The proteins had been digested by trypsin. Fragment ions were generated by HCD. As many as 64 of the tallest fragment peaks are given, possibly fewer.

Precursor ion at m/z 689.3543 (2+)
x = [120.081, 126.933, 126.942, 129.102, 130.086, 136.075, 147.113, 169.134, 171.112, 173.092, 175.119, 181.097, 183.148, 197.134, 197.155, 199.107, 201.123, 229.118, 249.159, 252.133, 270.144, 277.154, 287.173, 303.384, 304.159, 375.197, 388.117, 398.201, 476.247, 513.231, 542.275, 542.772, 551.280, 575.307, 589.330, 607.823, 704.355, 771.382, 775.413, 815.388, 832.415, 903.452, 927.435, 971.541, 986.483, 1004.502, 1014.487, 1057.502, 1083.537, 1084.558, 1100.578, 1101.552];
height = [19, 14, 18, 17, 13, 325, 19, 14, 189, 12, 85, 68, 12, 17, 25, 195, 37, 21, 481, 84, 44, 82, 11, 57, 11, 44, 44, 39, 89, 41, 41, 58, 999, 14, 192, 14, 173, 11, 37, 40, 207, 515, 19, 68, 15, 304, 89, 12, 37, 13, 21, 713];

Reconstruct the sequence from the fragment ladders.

The precursor has m/z 689.3543 and charge 2+, which gives a neutral mass of 1376.694 Da.

y ions read from the C-terminal end; the starting point is water plus a proton (19.018):
y1 175.119: +156.101 = R
y2 304.159: +129.040 = E
y3 375.197: +71.038 = A
y4 476.247: +101.050 = T
y5 589.330: +113.083 = L/I
y6 704.355: +115.025 = D
y7 832.415: +128.060 = Q
y8 903.452: +71.037 = A
y9 1004.502: +101.050 = T
y10 1101.552: +97.050 = P
MH+ minus the last y ion: 276.15 = a mass that would fit L/I + Y

Result: [276.15]PTAQDLTAER, incomplete where a mass is shown. I and L are not distinguished.

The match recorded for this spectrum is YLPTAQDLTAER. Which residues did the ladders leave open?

276.15 = YL (calculated 276.147)
Its calculated mass is 1376.694 Da, and the precursor gives 1376.694.

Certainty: 99%
Assignments: 175.119 [y1], 304.159 [y2], 375.197 [y3], 476.247 [y4], 589.330 [y5], 704.355 [y6], 832.415 [y7], 903.452 [y8], 1004.502 [y9], 1101.552 [y10], 551.280 [y10 2+], 607.823 [y11 2+], 277.154 [b2], 815.388 [y7-NH3], 1083.537 [y10-H2O], 542.275 [y10-H2O 2+], 542.772 [y10-NH3 2+], 986.483 [b9-NH3], 249.159 [a2], 171.112 [internal PT-CO], 173.092 [internal TA], 181.097 [internal PT-H2O], 199.107 [internal PT], 201.123 [internal DL-CO], 229.118 [internal DL], 252.133 [internal PTA-H2O], 270.144 [internal PTA], 398.201 [internal PTAQ], 513.231 [internal PTAQD], 136.075 [imm(Y)]